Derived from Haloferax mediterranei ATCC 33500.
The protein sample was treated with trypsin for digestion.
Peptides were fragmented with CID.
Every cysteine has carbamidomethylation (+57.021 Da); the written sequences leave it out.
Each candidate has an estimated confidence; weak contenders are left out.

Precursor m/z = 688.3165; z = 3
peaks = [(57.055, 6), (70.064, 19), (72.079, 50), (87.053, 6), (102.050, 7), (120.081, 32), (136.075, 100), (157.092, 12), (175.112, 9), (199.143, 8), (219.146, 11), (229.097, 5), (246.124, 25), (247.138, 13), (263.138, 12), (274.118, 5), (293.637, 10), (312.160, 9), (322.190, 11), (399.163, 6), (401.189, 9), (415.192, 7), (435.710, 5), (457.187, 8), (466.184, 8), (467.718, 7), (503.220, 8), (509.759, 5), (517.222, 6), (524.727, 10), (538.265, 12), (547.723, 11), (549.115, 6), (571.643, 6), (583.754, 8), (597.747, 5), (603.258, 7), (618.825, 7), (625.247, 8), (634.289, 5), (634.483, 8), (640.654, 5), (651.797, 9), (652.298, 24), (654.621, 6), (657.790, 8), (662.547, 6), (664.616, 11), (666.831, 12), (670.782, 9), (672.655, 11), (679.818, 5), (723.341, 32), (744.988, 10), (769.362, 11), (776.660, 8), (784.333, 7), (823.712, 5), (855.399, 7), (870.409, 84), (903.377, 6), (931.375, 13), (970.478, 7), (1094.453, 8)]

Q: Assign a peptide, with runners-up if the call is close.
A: CIQSPDTEYVFANSEFR [secure]

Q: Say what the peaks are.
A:
mz,ion
70.06,imm(P)
72.08,imm(V)
120.08,imm(F)
136.08,imm(Y)
246.12,a2
263.14,int. YV
274.12,b2
322.19,y2
435.71,y7(2+)
538.27,y4
634.29,y5-18
652.30,y5
723.34,y6
784.33,b7-18
870.41,y7
931.38,b8
1094.45,b9